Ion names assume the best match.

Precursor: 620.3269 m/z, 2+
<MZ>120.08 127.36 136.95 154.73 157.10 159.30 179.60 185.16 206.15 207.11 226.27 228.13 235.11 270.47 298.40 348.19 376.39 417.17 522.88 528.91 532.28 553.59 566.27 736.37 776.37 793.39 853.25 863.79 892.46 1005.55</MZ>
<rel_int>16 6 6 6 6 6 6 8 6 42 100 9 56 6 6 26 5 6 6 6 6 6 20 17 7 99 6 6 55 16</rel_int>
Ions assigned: [(566.27, "y5"), (736.37, "y7"), (793.39, "y8"), (892.46, "y9"), (1005.55, "y10"), (235.11, "b2"), (348.19, "b3"), (776.37, "y8-17"), (207.11, "a2"), (157.10, "VG internal"), (228.13, "GGL internal"), (120.08, "imm. F")]
Rank 1: SFLVGGLGSW[+3.9949]GR
Chance of being right: 0.35
Could also be: anything else (prob. 0.65)
Neutral mass: 1238.639 Da

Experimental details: The study covers Synechocystis sp. PCC 6803 and Chlamydomonas reinhardtii. Recorded for this sample: extract: co-immunoprecipitation eluate, in-gel trypsin digest. Enzyme used for proteolysis: trypsin. Which fragmentation method? HCD.